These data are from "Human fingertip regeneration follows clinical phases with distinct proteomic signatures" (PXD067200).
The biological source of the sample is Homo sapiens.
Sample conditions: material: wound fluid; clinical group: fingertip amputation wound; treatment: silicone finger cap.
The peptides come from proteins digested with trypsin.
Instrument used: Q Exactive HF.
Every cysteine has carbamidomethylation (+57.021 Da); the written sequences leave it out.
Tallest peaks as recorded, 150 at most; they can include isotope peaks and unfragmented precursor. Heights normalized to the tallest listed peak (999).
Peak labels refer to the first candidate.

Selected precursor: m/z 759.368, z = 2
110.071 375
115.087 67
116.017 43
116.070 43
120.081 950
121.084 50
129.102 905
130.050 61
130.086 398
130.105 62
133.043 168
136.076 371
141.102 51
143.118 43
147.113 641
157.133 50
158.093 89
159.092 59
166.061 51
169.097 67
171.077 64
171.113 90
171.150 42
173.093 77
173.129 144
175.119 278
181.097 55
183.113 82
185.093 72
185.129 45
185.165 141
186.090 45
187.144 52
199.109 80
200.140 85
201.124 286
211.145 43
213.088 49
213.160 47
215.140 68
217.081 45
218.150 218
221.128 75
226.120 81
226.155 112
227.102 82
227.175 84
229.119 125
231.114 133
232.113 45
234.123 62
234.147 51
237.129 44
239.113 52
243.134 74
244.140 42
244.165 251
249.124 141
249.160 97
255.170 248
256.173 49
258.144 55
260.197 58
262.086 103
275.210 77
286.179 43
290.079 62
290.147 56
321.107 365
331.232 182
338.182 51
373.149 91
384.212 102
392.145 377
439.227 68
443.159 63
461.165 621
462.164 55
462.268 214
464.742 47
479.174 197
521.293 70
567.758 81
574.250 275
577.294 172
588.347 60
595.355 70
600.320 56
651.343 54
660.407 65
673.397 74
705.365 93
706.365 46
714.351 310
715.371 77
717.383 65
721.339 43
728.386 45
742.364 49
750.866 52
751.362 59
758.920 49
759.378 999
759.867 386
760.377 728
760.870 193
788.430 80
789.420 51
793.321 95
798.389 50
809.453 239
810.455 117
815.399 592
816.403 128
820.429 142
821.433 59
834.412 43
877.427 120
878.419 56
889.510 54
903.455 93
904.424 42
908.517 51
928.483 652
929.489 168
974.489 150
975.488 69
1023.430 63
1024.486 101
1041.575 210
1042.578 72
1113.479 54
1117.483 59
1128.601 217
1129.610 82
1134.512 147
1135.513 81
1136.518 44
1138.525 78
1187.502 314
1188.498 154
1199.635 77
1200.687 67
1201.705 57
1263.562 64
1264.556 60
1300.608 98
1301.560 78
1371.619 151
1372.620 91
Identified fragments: none
Candidates: not identified
Precursor neutral mass: 1516.721 Da